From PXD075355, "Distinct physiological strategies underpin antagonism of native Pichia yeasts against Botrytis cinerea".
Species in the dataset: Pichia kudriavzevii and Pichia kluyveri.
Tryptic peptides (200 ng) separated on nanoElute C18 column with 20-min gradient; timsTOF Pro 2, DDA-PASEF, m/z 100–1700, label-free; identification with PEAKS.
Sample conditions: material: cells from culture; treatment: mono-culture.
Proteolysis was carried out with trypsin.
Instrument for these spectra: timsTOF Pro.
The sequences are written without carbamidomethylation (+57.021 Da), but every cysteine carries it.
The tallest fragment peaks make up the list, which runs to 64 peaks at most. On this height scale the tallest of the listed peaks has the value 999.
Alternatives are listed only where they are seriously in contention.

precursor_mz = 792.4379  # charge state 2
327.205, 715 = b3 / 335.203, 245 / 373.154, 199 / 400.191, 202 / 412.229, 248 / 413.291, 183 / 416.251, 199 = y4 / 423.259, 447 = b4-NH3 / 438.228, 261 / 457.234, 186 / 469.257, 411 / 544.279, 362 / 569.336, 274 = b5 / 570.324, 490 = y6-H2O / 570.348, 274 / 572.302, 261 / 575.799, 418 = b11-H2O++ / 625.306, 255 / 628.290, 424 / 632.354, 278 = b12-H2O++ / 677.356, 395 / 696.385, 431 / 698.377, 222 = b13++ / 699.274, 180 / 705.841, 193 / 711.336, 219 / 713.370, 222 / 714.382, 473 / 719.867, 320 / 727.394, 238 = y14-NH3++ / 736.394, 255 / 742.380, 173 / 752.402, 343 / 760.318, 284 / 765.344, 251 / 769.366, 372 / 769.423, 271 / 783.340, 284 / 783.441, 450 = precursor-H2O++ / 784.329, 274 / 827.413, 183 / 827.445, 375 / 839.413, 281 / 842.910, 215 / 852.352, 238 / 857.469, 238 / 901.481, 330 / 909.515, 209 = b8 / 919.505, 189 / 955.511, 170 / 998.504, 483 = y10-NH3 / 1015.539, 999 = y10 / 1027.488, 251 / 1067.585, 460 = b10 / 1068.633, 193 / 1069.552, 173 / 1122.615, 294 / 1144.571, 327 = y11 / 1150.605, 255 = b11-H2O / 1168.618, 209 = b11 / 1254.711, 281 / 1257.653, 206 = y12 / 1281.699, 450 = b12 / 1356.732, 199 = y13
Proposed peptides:
  LNVLEPKDSATLNGI (confidence 0.99)
Chemical formula: C69H118N18O24 | Cleavages seen: 9 of 14 | Source protein: Pry3 protein (DAPK24_044070, A0AAV5RB14) | Protein positions: 315-329 | Species: Pichia kluyveri | Order taken from the database: L1-N2, P6-D8, S9-A10, G14-I15